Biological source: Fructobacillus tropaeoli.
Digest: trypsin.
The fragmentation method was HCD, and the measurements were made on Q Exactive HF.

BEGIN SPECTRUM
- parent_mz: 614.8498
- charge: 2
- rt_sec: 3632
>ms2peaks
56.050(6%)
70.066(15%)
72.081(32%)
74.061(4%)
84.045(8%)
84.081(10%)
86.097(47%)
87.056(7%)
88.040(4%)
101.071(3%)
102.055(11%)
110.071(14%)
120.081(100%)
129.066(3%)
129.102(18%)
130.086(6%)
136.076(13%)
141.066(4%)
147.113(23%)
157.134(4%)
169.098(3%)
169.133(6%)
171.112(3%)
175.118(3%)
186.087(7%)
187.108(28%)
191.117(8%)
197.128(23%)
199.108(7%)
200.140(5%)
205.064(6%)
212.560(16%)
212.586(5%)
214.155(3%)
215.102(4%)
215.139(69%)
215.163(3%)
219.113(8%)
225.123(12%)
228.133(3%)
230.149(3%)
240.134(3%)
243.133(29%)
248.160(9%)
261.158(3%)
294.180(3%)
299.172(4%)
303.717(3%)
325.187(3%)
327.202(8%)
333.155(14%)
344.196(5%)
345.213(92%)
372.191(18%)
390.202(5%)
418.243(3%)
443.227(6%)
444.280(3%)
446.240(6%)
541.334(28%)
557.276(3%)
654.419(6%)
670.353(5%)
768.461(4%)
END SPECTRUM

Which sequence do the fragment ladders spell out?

The 2+ precursor at m/z 614.8498 corresponds to a neutral mass of 1227.685 Da.

Stepping through the y ions from the C-terminus, beginning from water plus a proton (19.018):
y1 147.113: +128.095 = K
y2 248.160: +101.047 = T
y3 345.213: +97.053 = P
y4 444.280: +99.067 = V
y5 541.334: +97.054 = P
y6 654.419: +113.085 = L/I
y7 768.461: +114.042 = N
The gap from the last y ion to the whole peptide (MH+) is 460.23, which corresponds to a stretch of undetermined residues

Start at 1.007 (a proton) and follow the b series from the N-terminus:
b2 243.133: +242.126 = a gap that may be E + L/I, or K + N (this step gives no order)
b3 390.202: +147.069 = F

Across the two ladders, b 390.202 to the complement of y 768.461: 71.04 = A

Reading, N- to C-terminus: {242.126}FANLPVPTK (unresolved stretches are given as masses). L is written for L/I.

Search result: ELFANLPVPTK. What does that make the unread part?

EL accounts for the 242.126 gap (calc. 242.127).
The peptide's calculated mass is 1227.686 Da.

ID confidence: 99%
Peaks accounted for: 70.066 -> imm. P, 72.081 -> imm. V, 74.061 -> imm. T, 84.045 -> imm. E-H2O, 84.081 -> imm. K-NH3, 86.097 -> imm. L/I, 87.056 -> imm. N, 102.055 -> a1, 120.081 -> imm. F, 129.102 -> y1-H2O, 130.086 -> y1-NH3, 147.113 -> y1, 169.133 -> internal PV-CO, 171.112 -> internal PT-CO, 186.087 -> internal AN, 191.117 -> internal FA-CO, 197.128 -> internal PV, 199.108 -> internal PT, 200.140 -> internal NL-CO, 215.139 -> a2, 219.113 -> internal FA, 225.123 -> b2-H2O, 228.133 -> internal NL, 230.149 -> y2-H2O, 243.133 -> b2, 248.160 -> y2, 261.158 -> internal LF, 294.180 -> internal PVP, 299.172 -> internal ANL, 325.187 -> internal NLP, 327.202 -> y3-H2O, 333.155 -> internal FAN, 345.213 -> y3, 372.191 -> b3-H2O, 390.202 -> b3, 443.227 -> b4-H2O, 444.280 -> y4, 446.240 -> internal LFAN, 541.334 -> y5, 557.276 -> b5-H2O, 654.419 -> y6, 670.353 -> b6-H2O, 768.461 -> y7